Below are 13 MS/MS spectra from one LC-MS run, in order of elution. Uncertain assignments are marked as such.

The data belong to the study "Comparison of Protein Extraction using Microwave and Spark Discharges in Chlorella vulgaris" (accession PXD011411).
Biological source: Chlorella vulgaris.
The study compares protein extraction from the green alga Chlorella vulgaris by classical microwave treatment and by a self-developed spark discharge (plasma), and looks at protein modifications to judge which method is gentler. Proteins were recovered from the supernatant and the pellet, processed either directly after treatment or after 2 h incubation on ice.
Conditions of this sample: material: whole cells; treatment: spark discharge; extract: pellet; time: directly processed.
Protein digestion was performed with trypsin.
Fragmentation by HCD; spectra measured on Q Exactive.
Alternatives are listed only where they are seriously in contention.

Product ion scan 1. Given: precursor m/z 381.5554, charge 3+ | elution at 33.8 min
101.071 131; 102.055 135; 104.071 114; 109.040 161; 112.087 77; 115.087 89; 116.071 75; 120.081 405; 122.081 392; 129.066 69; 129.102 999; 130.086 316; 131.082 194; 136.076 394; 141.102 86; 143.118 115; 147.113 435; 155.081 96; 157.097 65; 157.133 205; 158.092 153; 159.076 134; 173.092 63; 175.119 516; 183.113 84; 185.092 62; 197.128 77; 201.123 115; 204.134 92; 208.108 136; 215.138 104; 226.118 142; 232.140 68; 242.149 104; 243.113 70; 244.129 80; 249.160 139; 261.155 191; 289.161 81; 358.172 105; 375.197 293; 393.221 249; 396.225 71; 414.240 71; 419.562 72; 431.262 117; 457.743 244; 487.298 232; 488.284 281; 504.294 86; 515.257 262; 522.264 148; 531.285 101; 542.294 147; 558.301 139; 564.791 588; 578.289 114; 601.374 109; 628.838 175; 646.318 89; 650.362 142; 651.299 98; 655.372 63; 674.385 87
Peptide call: KP[+15.9949]ATQLINNK (confidence 0.75)
Interpreted peaks: 147.113 -> y1 +K, 261.155 -> y2 +N, 131.082 -> y2 2+, 375.197 -> y3 +N, 488.284 -> y4 +I, 601.374 -> y5 +L, 242.149 -> b2 +KP[+15.9949], 157.097 -> b3 2+ +A, 414.240 -> b4 +T, 542.294 -> b5 +Q, 655.372 -> b6 +L, 129.102 -> y1-H2O, 130.086 -> y1-NH3, 244.129 -> y2-NH3, 358.172 -> y3-NH3, 396.225 -> b4-H2O, 101.071 -> Imm-Q

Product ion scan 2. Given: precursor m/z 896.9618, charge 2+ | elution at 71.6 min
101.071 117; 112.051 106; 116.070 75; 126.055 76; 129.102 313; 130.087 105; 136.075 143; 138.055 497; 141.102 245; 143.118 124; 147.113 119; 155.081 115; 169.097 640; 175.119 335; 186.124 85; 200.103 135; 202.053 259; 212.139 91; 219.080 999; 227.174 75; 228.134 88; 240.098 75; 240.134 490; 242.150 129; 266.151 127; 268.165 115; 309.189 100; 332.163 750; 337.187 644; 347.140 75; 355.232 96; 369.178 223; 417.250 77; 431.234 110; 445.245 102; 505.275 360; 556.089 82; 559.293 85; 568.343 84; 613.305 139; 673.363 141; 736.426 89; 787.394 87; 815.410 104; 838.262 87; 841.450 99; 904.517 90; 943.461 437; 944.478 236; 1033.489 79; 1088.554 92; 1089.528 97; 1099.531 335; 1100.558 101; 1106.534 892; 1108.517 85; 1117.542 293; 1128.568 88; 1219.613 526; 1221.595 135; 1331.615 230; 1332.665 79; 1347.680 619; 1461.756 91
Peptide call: AM[+15.9949]LLQIYQQQQQQR as its M+1 isotope (confidence 0.99)
Mods: oxidation on M2; Share of listed intensity explained: 42%; Bond coverage: 10 of 13; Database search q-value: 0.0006; Protein: Uncharacterized protein (D9Q98_001716, A0A9D4Z086); Order not fixed by the main ion series: A1-M2
Interpreted peaks: 175.119 -> y1 +R, 431.234 -> y3 +QQ, 559.293 -> y4 +Q, 815.410 -> y6 +QQ, 943.461 -> y7 +Q, 1106.534 -> y8 +Y, 1219.613 -> y9 +I, 1347.680 -> y10 +Q, 219.080 -> b2 +AM[+15.9949], 332.163 -> b3 +L, 445.245 -> b4 +L, 155.081 -> b2-CH4SO, 268.165 -> b3-CH4SO, 1088.554 -> b9-NH3, 417.250 -> a4, 355.232 -> int. LLQ, 101.071 -> Imm-Q, 136.075 -> Imm-Y

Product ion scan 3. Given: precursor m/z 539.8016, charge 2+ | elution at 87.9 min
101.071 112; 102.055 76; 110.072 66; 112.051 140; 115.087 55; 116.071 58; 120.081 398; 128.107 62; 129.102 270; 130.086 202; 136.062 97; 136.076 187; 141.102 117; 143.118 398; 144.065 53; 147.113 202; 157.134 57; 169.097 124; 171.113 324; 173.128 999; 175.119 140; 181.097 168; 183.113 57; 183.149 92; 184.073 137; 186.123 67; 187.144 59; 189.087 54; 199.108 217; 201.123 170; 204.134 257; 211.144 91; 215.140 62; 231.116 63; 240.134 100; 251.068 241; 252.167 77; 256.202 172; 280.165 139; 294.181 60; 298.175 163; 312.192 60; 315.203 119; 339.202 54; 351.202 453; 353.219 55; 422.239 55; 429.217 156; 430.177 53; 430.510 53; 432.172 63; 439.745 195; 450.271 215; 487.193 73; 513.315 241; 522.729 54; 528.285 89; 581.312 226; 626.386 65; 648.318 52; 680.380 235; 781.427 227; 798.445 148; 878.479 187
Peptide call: SIPTVM[+57.0215]VFK (confidence 0.20); or SIPTVMVFK[+57.0215] (confidence 0.20)
These differ only in where the modification sits.
Interpreted peaks, assuming the first: 147.113 -> y1 +K, 294.181 -> y2 +F, 581.312 -> y4 +M[+57.0215]V, 680.380 -> y5 +V, 781.427 -> y6 +T, 878.479 -> y7 +P, 439.745 -> y7 2+, 201.123 -> b2 +SI, 298.175 -> b3 +P, 129.102 -> y1-H2O, 130.086 -> y1-NH3, 183.113 -> b2-H2O, 280.165 -> b3-H2O, 173.128 -> a2, 312.192 -> int. IPT, 120.081 -> Imm-F

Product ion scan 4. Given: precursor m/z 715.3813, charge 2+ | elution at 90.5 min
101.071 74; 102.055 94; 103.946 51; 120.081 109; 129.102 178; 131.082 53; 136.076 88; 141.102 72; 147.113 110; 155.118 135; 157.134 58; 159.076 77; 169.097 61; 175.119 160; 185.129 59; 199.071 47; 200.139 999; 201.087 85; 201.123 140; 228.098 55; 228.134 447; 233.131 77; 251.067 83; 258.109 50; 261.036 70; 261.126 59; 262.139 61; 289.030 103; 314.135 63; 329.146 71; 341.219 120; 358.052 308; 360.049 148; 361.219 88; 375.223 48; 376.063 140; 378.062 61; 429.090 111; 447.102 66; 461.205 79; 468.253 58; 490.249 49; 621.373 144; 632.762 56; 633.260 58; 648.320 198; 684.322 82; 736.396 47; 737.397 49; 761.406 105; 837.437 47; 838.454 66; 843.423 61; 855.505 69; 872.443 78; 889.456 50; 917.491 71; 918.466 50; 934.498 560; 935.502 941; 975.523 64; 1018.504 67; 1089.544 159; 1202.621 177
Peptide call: [+57.0215]-GIIAEQLGTDLDK (confidence 0.65)
Interpreted peaks: 147.113 -> y1 +K, 262.139 -> y2 +D, 375.223 -> y3 +L, 490.249 -> y4 +D, 648.320 -> y6 +GT, 761.406 -> y7 +L, 889.456 -> y8 +Q, 1018.504 -> y9 +E, 1089.544 -> y10 +A, 1202.621 -> y11 +I, 228.134 -> b2 +[+57.0215]-GI, 341.219 -> b3 +I, 129.102 -> y1-H2O, 872.443 -> y8-NH3, 200.139 -> a2, 329.146 -> int. AEQ, 101.071 -> Imm-Q, 102.055 -> Imm-E

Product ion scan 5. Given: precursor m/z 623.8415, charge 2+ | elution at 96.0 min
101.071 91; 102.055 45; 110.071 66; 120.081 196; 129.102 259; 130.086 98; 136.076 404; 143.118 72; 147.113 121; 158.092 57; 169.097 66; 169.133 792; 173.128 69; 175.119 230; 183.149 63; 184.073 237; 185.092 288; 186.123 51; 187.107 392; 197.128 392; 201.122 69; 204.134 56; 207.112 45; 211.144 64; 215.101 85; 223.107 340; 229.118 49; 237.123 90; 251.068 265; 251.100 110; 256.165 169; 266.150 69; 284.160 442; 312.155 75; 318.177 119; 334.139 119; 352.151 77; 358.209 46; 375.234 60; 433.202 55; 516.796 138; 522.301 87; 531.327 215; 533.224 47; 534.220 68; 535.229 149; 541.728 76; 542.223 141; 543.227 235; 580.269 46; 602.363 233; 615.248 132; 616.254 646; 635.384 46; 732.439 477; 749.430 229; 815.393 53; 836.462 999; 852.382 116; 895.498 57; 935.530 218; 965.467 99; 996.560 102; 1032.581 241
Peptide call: DVPVSFAGVTVR (confidence 0.99)
Mods: none; Share of listed intensity explained: 34%; Bond coverage: 8 of 11; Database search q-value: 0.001; Protein: 4-hydroxy-4-methyl-2-oxoglutarate aldolase (D9Q98_005788, A0A9D4TMR5); Order not fixed by the main ion series: D1-V2, G8-V9, T10-V11
Interpreted peaks: 175.119 -> y1 +R, 375.234 -> y3 +TV, 531.327 -> y5 +GV, 602.363 -> y6 +A, 749.430 -> y7 +F, 836.462 -> y8 +S, 935.530 -> y9 +V, 1032.581 -> y10 +P, 516.796 -> y10 2+, 215.101 -> b2 +DV, 312.155 -> b3 +P, 158.092 -> y1-NH3, 358.209 -> y3-NH3, 187.107 -> a2, 284.160 -> a3, 120.081 -> Imm-F

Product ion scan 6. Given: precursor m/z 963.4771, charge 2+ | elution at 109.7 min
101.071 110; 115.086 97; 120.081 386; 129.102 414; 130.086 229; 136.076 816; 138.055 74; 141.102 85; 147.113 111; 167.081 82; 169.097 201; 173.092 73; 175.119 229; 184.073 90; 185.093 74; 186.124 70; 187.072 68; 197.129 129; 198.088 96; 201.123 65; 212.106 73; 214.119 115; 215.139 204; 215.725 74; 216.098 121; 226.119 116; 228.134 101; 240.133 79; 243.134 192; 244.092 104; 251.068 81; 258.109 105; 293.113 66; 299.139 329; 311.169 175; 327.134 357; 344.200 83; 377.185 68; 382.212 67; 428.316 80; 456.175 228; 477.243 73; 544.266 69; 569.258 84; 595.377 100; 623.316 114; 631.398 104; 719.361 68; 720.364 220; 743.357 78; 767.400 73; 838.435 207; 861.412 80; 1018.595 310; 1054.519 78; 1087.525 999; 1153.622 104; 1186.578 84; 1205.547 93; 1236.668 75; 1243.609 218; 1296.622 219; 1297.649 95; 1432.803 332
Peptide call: YYELLGVPQDASEAELK as its M+1 isotope (confidence 0.90)
Mods: none; Share of listed intensity explained: 42%; Bond coverage: 7 of 16; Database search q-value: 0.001; Protein: Uncharacterized protein (D9Q98_003664, A0A9D4YZ90); Order not fixed by the main ion series: P8-L16
Interpreted peaks: 147.113 -> y1 +K, 1087.525 -> y10, 544.266 -> y10 2+, 1186.578 -> y11 +V, 1243.609 -> y12 +G, 327.134 -> b2 +YY, 456.175 -> b3 +E, 569.258 -> b4 +L, 838.435 -> b7 +LGV, 129.102 -> y1-H2O, 130.086 -> y1-NH3, 299.139 -> a2, 101.071 -> Imm-Q, 136.076 -> Imm-Y

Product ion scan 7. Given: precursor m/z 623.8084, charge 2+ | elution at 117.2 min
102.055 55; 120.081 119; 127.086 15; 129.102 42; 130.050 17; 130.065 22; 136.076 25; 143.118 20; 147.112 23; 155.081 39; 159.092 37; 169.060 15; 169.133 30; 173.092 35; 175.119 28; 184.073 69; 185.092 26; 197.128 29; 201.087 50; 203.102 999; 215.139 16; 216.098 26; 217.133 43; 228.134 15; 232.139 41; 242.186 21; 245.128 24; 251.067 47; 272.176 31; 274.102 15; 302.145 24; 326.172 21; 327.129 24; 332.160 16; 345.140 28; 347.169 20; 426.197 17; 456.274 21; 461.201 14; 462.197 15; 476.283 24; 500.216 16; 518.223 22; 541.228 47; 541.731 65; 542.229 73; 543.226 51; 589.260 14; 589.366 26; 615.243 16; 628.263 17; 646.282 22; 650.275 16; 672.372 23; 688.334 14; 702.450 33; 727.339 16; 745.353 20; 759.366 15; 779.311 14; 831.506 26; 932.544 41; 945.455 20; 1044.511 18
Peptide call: none found

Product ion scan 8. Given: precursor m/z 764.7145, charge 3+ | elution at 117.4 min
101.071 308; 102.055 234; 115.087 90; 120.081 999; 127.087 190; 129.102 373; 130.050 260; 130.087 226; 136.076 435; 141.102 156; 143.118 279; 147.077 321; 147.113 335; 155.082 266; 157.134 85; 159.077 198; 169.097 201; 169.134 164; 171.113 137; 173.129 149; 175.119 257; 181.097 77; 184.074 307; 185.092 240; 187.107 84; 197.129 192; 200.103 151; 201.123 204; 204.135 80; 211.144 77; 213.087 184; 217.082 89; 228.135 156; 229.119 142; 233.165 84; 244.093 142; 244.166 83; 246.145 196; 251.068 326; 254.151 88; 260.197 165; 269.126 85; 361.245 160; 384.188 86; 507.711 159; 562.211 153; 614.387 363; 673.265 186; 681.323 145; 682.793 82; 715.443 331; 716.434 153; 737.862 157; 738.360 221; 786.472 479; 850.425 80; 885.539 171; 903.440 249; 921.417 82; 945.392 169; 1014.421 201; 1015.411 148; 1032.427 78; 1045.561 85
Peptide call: DPFSDPSQASLTC[+57.0215]VATGPVTIK as its M+1 isotope (confidence 0.99)
Mods: carbamidomethylation on C13; Share of listed intensity explained: 42%; Bond coverage: 12 of 21; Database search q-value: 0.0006; Protein: CreA protein (D9Q98_006124, A0A9D4Z0K5); Order not fixed by the main ion series: D1-P2, F3-D5, P6-A9, L11-T12, G17-V19
Interpreted peaks: 147.113 -> y1 +K, 260.197 -> y2 +I, 361.245 -> y3 +T, 614.387 -> y6 +GPV, 715.443 -> y7 +T, 786.472 -> y8 +A, 885.539 -> y9 +V, 1045.561 -> y10 +C[+57.0215], 213.087 -> b2 +DP, 562.211 -> b5 +FSD, 945.392 -> b9, 1032.427 -> b10 +S, 129.102 -> y1-H2O, 130.087 -> y1-NH3, 1014.421 -> b10-H2O, 1015.411 -> b10-NH3, 185.092 -> a2, 254.151 -> int. GPV, 384.188 -> int. PSQA, 101.071 -> Imm-Q, 120.081 -> Imm-F

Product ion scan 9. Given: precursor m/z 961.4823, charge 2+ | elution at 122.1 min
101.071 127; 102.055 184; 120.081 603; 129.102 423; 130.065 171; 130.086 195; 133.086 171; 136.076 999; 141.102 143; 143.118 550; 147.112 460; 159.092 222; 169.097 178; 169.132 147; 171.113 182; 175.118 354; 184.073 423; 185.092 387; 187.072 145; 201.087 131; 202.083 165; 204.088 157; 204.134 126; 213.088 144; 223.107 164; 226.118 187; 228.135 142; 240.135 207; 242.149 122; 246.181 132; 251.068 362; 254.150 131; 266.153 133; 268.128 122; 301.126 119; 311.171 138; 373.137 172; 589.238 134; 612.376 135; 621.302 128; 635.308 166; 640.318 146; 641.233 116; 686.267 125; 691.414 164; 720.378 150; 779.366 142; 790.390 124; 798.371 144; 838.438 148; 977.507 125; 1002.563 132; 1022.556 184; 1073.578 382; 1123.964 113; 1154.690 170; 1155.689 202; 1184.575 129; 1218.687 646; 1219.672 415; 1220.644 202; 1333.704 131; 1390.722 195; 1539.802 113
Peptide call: SNSNWN[+0.9840]PVALM[+15.9949]GGFALVK (confidence 0.60); or SNSNWNPVALM[+15.9949]GGFALVK as its M+1 isotope (confidence 0.20)
The extra dalton could be deamidation or an isotope peak.
Interpreted peaks, assuming the first: 147.112 -> y1 +K, 246.181 -> y2 +V, 691.414 -> y7, 838.438 -> y8 +M[+15.9949], 1022.556 -> y10 +AL, 1218.687 -> y12 +PV, 1333.704 -> y13 +N[+0.9840], 202.083 -> b2 +SN, 589.238 -> b5 +SNW, 129.102 -> y1-H2O, 130.086 -> y1-NH3, 1154.690 -> y12-CH4SO, 184.073 -> b2-H2O, 120.081 -> Imm-F, 159.092 -> Imm-W, 1155.689 -> y12-CH4SO M+1

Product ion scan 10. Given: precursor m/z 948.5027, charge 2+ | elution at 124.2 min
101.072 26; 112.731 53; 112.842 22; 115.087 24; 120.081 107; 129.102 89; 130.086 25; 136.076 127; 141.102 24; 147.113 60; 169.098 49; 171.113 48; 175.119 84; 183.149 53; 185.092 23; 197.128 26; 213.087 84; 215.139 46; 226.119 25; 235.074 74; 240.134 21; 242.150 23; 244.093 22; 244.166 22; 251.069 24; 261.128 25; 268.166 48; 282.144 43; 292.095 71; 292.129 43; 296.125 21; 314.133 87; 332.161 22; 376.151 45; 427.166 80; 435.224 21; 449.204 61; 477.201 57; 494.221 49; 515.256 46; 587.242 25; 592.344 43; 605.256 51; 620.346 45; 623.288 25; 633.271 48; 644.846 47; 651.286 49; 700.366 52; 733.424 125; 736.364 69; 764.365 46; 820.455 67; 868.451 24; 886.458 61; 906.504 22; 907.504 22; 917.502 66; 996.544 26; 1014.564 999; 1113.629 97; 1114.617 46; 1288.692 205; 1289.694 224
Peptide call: SM[+15.9949]GYTLLVPPSPAGLTFK as its M+1 isotope (confidence 0.90)
Mods: oxidation on M2; Share of listed intensity explained: 54%; Bond coverage: 8 of 17; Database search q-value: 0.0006; Order not fixed by the main ion series: S1-M2, Y4-L7, P12-F17
Interpreted peaks: 147.113 -> y1 +K, 733.424 -> y7, 820.455 -> y8 +S, 917.502 -> y9 +P, 1014.564 -> y10 +P, 1113.629 -> y11 +V, 235.074 -> b2 +SM[+15.9949], 292.095 -> b3 +G, 129.102 -> y1-H2O, 130.086 -> y1-NH3, 996.544 -> y10-H2O, 651.286 -> b6-H2O, 764.365 -> b7-H2O, 141.102 -> int. PA-CO, 169.098 -> int. PA, 171.113 -> int. GL, 185.092 -> int. PS, 197.128 -> int. VP, 215.139 -> int. TL, 226.119 -> int. PAG, 242.150 -> int. AGL, 282.144 -> int. PPS, 435.224 -> int. GYTL, 120.081 -> Imm-F, 136.076 -> Imm-Y

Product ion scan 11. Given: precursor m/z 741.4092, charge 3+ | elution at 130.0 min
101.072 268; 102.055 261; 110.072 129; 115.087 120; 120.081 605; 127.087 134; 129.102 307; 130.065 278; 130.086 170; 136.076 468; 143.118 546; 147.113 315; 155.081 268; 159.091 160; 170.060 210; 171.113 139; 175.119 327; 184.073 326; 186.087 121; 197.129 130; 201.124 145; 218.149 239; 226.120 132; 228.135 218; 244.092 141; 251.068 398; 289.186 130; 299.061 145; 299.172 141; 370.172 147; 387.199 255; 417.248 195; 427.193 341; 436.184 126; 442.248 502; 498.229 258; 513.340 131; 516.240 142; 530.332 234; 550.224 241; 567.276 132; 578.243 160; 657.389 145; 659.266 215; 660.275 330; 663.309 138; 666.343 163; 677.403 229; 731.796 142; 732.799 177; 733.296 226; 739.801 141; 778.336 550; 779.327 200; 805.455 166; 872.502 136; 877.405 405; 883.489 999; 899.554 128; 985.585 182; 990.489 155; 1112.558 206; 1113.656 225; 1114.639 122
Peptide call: ALGNTVEELQGLIPEGSPVVAK as its M+1 isotope (confidence 0.90)
Mods: none; Share of listed intensity explained: 24%; Bond coverage: 6 of 21; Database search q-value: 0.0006; Protein: Isochorismatase-like domain-containing protein (D9Q98_005063, A0A9D4YWV9); Order not fixed by the main ion series: A1-G11, P14-E15, G16-S17, P18-V20
Interpreted peaks: 147.113 -> y1 +K, 218.149 -> y2 +A, 513.340 -> y5 +PVV, 657.389 -> y7 +GS, 883.489 -> y9 +PE, 442.248 -> y9 2+, 1112.558 -> b11, 129.102 -> y1-H2O, 130.086 -> y1-NH3, 201.124 -> y2-NH3, 101.072 -> Imm-Q, 102.055 -> Imm-E

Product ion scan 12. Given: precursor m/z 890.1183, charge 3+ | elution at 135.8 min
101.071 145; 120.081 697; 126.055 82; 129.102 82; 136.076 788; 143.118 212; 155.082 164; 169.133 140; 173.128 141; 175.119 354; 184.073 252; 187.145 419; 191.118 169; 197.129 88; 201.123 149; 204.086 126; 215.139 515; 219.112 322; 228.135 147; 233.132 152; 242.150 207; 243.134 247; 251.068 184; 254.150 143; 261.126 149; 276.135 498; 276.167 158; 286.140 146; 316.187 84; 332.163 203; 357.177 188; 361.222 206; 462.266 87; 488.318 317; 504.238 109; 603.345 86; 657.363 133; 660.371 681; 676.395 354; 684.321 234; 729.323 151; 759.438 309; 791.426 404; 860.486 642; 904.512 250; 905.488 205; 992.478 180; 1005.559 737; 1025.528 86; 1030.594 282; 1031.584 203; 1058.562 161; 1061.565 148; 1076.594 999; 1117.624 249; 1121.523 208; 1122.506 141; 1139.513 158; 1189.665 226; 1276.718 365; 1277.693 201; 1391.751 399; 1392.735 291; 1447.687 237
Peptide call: LEADTATIQVYEDTSGLTVGDIVTR as its M+1 isotope (confidence 0.90)
Mods: none; Share of listed intensity explained: 31%; Bond coverage: 10 of 24; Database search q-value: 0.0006; Protein: H(+)-transporting two-sector ATPase (D9Q98_010010, A0A9D4TG08); Order not fixed by the main ion series: L1-E2, A3-T14, G16-L17, I22-V23
Interpreted peaks: 175.119 -> y1 +R, 276.167 -> y2 +T, 488.318 -> y4 +IV, 603.345 -> y5 +D, 660.371 -> y6 +G, 759.438 -> y7 +V, 860.486 -> y8 +T, 1030.594 -> y10 +GL, 1117.624 -> y11 +S, 243.134 -> b2 +LE, 684.321 -> b7-H2O, 215.139 -> a2, 286.140 -> int. GDI, 101.071 -> Imm-Q, 136.076 -> Imm-Y

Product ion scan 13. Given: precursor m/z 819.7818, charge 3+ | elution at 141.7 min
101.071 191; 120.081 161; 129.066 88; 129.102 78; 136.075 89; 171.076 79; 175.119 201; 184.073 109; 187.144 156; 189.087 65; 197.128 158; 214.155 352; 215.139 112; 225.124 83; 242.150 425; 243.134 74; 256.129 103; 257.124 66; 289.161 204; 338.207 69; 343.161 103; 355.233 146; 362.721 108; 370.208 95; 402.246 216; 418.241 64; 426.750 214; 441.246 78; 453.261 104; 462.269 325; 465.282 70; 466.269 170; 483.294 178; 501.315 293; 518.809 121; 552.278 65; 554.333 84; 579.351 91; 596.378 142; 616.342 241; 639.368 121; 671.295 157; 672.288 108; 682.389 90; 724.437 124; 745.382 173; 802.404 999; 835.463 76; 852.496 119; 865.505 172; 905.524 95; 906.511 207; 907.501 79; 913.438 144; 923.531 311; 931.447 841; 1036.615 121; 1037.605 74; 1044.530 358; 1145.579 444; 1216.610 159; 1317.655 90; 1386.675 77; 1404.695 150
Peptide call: QIIQLQQALSTSTLEGEDVLNR as its M+1 isotope (confidence 0.90)
Mods: none; Share of listed intensity explained: 72%; Bond coverage: 18 of 21; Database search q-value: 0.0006; Protein: carbonic anhydrase (D9Q98_010108, A0A9D4TNJ7); Order not fixed by the main ion series: Q1-I2, S10-S12
Interpreted peaks: 175.119 -> y1 +R, 289.161 -> y2 +N, 402.246 -> y3 +L, 501.315 -> y4 +V, 616.342 -> y5 +D, 745.382 -> y6 +E, 802.404 -> y7 +G, 931.447 -> y8 +E, 1044.530 -> y9 +L, 1145.579 -> y10 +T, 242.150 -> b2 +QI, 355.233 -> b3 +I, 483.294 -> b4 +Q, 596.378 -> b5 +L, 724.437 -> b6 +Q, 852.496 -> b7 +Q, 923.531 -> b8 +A, 1036.615 -> b9 +L, 913.438 -> y8-H2O, 225.124 -> b2-NH3, 338.207 -> b3-NH3, 465.282 -> b4-H2O, 466.269 -> b4-NH3, 579.351 -> b5-NH3, 835.463 -> b7-NH3, 905.524 -> b8-H2O, 906.511 -> b8-NH3, 101.071 -> a1, 214.155 -> a2, 171.076 -> int. ST-H2O, 187.144 -> int. TL-CO, 189.087 -> int. ST, 197.128 -> int. TL-H2O, 215.139 -> int. TL, 243.134 -> int. LE, 257.124 -> int. QQ, 370.208 -> int. QLQ, 441.246 -> int. LQQA